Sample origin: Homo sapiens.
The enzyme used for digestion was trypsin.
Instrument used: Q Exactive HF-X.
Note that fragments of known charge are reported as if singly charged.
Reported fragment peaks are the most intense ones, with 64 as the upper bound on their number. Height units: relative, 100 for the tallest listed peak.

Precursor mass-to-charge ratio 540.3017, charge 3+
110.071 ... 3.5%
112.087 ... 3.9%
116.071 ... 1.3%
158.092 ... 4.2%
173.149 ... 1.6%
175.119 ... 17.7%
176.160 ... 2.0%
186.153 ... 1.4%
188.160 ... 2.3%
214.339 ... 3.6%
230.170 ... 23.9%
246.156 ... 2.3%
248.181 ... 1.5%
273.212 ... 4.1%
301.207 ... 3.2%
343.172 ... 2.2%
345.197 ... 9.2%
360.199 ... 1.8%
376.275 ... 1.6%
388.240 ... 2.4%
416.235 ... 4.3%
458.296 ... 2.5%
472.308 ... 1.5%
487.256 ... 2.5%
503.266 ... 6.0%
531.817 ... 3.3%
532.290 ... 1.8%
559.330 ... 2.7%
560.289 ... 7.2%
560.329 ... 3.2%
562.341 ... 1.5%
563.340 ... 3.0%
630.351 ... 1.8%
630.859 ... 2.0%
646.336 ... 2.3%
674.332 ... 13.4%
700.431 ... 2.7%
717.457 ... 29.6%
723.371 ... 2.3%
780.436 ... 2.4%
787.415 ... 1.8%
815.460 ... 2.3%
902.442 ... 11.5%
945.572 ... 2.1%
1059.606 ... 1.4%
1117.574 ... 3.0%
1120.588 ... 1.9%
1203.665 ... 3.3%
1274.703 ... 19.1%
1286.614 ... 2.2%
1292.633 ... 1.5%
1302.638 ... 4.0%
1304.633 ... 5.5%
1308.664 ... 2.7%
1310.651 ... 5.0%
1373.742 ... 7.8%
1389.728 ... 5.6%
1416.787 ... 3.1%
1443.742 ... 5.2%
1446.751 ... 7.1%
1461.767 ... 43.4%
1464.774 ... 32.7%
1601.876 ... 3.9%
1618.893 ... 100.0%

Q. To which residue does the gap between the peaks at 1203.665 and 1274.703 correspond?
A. Observed 71.038, residue mass 71.037, matched to alanine (A).

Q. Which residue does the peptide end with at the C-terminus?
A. That is arginine (R).

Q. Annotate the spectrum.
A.
- 175.119: y1+
- 246.156: y2+
- 360.199: y3+
- 717.457: y4+
- 945.572: y6+
- 1059.606: y7+
- 1203.665: y9+
- 1274.703: y10+
- 345.197: b1+
- 416.235: b2+
- 503.266: b3+
- 560.289: b4+
- 674.332: b5+
- 787.415: b6+
- 902.442: b7+
- 630.351: b8++
- 1373.742: b9+
- 158.092: y1-NH3+
- 343.172: y3-NH3+
- 700.431: y4-NH3+
- 815.460: y5-NH3+
- 388.240: a2+
- 532.290: a4+
- 646.336: a5+
- 1618.893: precursor+
- 112.087: imm. R-NH3
- 230.170: cleaved tag

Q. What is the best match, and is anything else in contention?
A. (+229.16)-DASGNLDK(+229.16)NAR, 0.99

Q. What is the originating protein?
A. Dedicator of cytokinesis protein 9 (DOCK9, Q9BZ29), residues 535 to 545.